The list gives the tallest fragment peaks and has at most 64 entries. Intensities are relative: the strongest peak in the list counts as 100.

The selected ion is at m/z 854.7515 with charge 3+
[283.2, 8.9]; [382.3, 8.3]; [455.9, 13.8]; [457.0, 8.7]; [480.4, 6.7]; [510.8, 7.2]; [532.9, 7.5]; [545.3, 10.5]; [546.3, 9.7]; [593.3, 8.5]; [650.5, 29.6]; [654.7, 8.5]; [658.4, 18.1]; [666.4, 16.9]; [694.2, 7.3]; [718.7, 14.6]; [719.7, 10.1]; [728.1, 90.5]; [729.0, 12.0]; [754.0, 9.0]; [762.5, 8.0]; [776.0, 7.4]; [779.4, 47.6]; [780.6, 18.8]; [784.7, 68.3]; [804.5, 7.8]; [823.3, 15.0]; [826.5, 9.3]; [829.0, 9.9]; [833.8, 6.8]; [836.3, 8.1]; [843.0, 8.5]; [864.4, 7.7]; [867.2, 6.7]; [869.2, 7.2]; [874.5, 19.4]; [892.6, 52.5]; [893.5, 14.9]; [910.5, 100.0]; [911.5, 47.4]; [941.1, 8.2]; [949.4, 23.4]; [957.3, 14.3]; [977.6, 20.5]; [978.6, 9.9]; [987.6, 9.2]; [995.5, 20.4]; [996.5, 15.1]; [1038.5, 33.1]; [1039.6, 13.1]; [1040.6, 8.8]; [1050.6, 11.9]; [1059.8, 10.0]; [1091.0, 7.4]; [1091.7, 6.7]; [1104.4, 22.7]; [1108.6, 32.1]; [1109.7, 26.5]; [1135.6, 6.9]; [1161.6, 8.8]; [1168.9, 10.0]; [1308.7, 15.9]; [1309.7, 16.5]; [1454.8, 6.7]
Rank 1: NIQFYISELPTSMQPYGPMAFK
Probability correct: 0.90
Lower-ranked matches: none close
Elemental formula: C119H176N26O33S2; Monoisotopic mass: 2561.2335 Da; Cleavages seen: 9 of 21; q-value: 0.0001; Species: Trypanosoma brucei; Neutral mass: 2561.233 Da
Peaks accounted for:
- 455.9: y8++
- 593.3: y5
- 650.5: y6
- 666.4: b5
- 728.1: y13++
- 754.0: b13-H2O++
- 779.4: b6
- 780.6: b6 isotope
- 784.7: y14++
- 892.6: y16++
- 910.5: y8
- 911.5: y8 isotope
- 949.4: y17++
- 957.3: b16++
- 977.6: b8-H2O
- 978.6: b8-H2O isotope
- 995.5: b8
- 996.5: b8 isotope
- 1038.5: y9
- 1039.6: y9 isotope
- 1091.7: b9-NH3
- 1104.4: y19++
- 1108.6: b9
- 1109.7: b9 isotope
- 1454.8: y13

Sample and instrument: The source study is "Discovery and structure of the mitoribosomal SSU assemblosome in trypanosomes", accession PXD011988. The sample under study is from Trypanosoma brucei brucei TREU927. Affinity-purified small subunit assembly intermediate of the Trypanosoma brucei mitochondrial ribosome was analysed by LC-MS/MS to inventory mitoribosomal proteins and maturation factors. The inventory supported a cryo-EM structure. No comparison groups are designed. Conditions of this sample: strain: TREU927; material: affinity-purified mitoribosomal small subunit assembly intermediate. The protease used was trypsin. Measurements were performed with LTQ Orbitrap Elite as the instrument. The fragment scans are low resolution (about ±0.5 m/z).